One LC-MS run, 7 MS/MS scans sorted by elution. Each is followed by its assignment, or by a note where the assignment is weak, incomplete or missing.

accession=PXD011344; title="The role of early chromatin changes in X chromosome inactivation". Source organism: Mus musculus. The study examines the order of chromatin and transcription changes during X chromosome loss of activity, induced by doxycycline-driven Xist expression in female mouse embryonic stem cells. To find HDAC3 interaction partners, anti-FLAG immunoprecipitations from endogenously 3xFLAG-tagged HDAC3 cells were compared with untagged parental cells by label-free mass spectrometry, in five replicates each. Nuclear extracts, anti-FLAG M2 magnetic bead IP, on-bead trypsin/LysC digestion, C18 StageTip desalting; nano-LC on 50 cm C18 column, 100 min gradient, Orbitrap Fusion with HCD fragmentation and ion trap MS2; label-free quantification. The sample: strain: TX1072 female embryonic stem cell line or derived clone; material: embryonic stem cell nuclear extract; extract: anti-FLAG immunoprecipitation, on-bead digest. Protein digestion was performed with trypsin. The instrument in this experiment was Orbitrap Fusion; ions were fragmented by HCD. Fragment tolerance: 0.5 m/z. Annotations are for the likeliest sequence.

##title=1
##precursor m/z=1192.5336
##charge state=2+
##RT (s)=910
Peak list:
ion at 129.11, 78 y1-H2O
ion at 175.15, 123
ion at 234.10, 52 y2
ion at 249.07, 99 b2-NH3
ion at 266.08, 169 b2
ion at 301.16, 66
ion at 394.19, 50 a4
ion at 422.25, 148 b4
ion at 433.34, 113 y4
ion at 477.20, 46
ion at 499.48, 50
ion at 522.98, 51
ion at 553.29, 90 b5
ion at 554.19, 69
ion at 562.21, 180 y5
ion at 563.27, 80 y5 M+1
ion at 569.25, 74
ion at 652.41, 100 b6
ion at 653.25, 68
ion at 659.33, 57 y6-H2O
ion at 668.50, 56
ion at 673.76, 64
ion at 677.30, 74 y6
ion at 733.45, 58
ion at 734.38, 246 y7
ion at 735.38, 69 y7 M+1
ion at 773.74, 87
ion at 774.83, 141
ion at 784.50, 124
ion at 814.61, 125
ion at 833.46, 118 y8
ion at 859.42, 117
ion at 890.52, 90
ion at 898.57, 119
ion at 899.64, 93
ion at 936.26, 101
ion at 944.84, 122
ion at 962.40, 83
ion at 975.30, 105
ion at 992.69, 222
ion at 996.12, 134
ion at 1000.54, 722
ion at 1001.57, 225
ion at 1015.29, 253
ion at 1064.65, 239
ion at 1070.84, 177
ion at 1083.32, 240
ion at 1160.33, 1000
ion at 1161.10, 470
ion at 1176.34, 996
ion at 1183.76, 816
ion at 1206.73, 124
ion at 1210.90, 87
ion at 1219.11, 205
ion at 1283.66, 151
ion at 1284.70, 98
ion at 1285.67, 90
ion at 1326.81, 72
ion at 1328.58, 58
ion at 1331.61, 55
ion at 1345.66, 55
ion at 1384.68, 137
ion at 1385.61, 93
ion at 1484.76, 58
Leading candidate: HQGVMVGM[Oxidation]GQKDCYVGDEAQSK via the M+1 peak - 65% or HQGVM[Oxidation]VGMGQKDCYVGDEAQSK via the M+1 peak - 35%
Too few site-determining ions to place the modification firmly.
Organism: Mus musculus | Neutral mass: 2383.053 Da (M+1 peak)

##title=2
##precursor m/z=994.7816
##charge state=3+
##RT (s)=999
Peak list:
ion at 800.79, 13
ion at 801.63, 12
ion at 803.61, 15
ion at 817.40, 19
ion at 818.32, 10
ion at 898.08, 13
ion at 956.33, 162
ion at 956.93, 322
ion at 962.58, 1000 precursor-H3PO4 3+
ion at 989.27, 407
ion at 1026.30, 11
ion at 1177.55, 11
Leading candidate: QYAENYTRPS[Phospho]SRNSASATTPLSGNSSR - 15% or QYAENYTRPSS[Phospho]RNSASATTPLSGNSSR - 15% or QYAENYTRPSSRNS[Phospho]ASATTPLSGNSSR - 10% or other - 60%
Too few site-determining ions to place the modification firmly.
Neutral mass: 2981.323 Da

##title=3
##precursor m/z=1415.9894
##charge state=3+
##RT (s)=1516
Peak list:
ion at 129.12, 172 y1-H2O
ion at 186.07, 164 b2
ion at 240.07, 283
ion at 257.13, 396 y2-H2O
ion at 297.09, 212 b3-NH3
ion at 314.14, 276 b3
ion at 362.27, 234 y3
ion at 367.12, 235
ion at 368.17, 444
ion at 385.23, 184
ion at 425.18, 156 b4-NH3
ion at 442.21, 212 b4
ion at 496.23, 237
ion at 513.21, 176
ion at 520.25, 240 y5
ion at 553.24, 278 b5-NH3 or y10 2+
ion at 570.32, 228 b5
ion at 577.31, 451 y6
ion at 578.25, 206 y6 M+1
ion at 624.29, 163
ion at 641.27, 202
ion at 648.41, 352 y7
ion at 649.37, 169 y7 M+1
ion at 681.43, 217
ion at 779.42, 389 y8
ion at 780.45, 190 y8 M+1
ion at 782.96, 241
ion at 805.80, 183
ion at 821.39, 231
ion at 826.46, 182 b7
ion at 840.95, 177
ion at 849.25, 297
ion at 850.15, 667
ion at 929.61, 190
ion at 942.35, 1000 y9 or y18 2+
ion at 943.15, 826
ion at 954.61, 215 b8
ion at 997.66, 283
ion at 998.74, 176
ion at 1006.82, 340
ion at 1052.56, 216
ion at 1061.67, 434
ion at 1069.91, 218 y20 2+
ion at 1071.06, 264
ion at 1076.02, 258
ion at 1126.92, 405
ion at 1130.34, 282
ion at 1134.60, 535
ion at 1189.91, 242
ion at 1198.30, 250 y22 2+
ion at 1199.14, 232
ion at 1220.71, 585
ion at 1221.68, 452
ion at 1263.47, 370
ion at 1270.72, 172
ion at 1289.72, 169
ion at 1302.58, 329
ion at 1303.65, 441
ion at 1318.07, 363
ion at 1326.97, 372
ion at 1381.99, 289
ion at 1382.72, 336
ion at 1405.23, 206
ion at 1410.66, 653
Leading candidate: GQQQQQQQQQQQQQQQQQQGQGPLSHTYYMAGGTSQK via the M+1 peak - 45% or GQQQQQQQQQQQQQQQQ[Deamidated]QQGQGPLSHTYYMAGGTSQK - 10% or other - 45%
Neutral mass: 4244.946 Da (M+1 peak)

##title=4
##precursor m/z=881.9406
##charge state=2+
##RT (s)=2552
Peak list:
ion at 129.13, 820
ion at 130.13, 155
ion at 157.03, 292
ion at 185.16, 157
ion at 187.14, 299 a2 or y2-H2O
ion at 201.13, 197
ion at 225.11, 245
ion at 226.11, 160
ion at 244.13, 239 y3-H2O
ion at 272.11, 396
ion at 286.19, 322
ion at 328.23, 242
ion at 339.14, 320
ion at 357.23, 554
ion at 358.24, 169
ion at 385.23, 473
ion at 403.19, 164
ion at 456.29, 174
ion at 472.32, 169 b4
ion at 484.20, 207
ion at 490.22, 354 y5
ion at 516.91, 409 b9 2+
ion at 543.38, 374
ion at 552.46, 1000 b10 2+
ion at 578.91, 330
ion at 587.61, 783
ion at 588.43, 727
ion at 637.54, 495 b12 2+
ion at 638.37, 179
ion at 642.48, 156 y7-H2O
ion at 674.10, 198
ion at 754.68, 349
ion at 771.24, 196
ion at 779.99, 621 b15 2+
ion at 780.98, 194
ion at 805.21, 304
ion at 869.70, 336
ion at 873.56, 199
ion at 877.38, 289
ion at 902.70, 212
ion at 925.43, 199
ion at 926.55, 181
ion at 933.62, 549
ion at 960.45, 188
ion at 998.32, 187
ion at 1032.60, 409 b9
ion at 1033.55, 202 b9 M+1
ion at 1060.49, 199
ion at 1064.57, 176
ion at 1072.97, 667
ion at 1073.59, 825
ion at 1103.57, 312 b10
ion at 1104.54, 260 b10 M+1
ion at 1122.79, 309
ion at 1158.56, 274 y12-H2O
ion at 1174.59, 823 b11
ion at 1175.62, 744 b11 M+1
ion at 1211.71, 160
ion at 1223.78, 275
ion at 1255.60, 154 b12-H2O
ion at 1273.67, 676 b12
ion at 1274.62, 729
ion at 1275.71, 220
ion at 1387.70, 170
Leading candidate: TLKEDSTQEAAVLN[Deamidated]GVS - 90%
Formula: C73H123N19O31 | Bond coverage: 6 of 16 | Organism: Mus musculus | Neutral mass: 1761.867 Da

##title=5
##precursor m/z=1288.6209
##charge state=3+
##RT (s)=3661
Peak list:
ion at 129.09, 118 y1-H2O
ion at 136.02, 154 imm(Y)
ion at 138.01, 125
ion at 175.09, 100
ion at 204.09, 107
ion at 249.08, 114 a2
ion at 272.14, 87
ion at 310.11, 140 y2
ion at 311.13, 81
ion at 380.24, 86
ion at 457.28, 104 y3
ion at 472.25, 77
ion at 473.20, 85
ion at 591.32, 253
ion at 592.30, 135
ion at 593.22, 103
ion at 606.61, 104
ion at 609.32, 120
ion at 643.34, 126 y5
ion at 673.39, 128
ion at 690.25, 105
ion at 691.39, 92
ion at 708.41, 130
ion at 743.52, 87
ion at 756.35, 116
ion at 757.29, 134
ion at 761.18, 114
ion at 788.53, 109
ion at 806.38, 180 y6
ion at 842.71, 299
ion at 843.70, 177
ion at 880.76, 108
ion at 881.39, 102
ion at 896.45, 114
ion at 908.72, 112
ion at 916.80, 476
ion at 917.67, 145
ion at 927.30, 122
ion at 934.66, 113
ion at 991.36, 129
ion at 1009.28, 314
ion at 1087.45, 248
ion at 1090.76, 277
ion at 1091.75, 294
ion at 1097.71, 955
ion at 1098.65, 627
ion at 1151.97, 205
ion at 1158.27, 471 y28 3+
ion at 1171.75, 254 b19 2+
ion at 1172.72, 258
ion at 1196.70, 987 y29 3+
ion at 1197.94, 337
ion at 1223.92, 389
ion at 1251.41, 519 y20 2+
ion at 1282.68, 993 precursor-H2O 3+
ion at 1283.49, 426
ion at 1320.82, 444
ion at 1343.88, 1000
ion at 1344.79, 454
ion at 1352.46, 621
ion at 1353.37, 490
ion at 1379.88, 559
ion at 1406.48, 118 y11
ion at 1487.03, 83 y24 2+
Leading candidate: YIDQEELNKTKPIWTRNPDDITQEEYGEFYK via the M+1 peak - 45% or other - 55%
Neutral mass: 3862.841 Da (M+1 peak)

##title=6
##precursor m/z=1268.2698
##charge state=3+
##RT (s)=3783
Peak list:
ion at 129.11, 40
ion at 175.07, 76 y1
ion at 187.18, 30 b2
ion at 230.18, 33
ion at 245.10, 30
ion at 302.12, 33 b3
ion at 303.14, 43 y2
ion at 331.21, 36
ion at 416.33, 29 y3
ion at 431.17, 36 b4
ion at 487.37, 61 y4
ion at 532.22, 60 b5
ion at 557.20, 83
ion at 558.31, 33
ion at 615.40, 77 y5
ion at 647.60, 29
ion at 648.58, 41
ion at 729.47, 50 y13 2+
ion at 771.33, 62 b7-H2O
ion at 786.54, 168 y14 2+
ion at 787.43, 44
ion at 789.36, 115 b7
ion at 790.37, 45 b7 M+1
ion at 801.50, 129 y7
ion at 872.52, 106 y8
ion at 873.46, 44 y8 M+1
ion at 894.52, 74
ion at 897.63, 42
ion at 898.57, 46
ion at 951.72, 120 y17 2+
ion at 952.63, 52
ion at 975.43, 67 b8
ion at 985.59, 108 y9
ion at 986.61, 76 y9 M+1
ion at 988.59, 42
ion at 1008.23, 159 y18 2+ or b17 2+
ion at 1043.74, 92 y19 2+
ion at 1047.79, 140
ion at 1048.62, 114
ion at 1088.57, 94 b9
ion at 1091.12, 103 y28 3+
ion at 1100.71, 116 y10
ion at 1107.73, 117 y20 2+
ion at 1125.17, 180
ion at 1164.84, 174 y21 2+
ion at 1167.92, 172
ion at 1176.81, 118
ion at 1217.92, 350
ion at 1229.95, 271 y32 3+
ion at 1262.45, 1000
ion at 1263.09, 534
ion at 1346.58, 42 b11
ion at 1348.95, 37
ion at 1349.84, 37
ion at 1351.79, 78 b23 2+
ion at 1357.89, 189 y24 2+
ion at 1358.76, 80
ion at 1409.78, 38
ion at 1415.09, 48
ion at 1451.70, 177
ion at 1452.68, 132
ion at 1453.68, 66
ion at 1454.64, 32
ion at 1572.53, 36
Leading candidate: DADETKEWIEEKNQALNTDNYGHDLASVQALQR via the M+1 peak - 50% or DADETKEWIEEKN[Deamidated]QALNTDNYGHDLASVQALQR - 15% or DADETKEWIEEKNQALN[Deamidated]TDNYGHDLASVQALQR - 10% or DADETKEWIEEKNQ[Deamidated]ALNTDNYGHDLASVQALQR - 10% or other - 15%
Organism: Mus musculus | Neutral mass: 3801.788 Da (M+1 peak)

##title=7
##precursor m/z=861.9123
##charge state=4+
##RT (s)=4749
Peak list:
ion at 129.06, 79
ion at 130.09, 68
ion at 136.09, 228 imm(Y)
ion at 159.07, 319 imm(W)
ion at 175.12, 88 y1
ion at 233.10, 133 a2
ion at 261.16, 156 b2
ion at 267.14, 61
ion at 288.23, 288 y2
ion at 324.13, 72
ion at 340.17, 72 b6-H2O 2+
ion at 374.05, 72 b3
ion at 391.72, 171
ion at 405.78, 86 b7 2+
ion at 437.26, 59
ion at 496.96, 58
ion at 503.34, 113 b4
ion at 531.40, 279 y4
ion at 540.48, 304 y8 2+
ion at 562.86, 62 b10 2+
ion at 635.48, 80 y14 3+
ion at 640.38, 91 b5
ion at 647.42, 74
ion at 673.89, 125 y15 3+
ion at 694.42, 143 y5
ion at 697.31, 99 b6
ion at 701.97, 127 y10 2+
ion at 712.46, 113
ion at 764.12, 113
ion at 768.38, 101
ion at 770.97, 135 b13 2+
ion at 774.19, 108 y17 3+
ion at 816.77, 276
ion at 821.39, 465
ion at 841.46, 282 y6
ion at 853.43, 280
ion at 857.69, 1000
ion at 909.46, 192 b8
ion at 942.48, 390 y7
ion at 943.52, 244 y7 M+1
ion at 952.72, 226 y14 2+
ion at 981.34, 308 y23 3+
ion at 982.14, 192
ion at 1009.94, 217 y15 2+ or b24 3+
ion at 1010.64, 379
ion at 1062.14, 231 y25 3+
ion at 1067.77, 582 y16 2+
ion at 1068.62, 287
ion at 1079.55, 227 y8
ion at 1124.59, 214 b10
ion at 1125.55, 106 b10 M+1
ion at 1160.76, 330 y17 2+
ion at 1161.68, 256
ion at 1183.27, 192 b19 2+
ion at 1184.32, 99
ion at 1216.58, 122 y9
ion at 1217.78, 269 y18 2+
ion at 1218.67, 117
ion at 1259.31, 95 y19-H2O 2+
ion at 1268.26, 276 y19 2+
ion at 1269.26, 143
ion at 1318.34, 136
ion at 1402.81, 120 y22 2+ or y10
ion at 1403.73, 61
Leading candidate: YPIEHGIVTNWDDMEKIWHHTFYNELR via the M+1 peak - 90%
Formula: C159H223N41O44S | Bond coverage: 21 of 26 | Neutral mass: 3443.620 Da (M+1 peak)